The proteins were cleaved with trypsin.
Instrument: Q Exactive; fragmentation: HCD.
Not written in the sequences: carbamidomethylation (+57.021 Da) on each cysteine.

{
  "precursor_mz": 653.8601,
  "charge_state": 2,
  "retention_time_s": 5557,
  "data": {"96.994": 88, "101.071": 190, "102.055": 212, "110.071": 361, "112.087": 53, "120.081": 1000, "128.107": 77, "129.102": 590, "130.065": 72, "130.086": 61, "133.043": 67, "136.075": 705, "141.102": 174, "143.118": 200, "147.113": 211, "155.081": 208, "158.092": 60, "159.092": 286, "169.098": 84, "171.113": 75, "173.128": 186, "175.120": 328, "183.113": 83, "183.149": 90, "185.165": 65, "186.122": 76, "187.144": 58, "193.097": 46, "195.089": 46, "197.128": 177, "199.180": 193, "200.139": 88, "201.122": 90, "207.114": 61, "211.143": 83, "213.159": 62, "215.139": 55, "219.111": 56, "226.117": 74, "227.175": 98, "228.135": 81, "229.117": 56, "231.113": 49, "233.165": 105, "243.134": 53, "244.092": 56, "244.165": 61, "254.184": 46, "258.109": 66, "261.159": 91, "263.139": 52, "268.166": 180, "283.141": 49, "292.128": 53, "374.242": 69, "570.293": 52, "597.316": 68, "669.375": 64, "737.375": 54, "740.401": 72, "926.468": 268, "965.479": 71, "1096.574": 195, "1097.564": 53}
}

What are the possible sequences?
LPGLGEAVFFTR
Probability: 99%

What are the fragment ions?
175.120: y1
570.293: y4
669.375: y5
740.401: y6
926.468: y8
1096.574: y10
597.316: y11 2+
211.143: b2
268.166: b3
158.092: y1-NH3
183.149: a2
228.135: int(GLG)
258.109: int(GEA)
102.055: Imm-E
112.087: Imm-R-NH3
120.081: Imm-F

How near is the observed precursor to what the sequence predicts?
The mass error is -1.9 ppm, as the calculated m/z is 653.8613.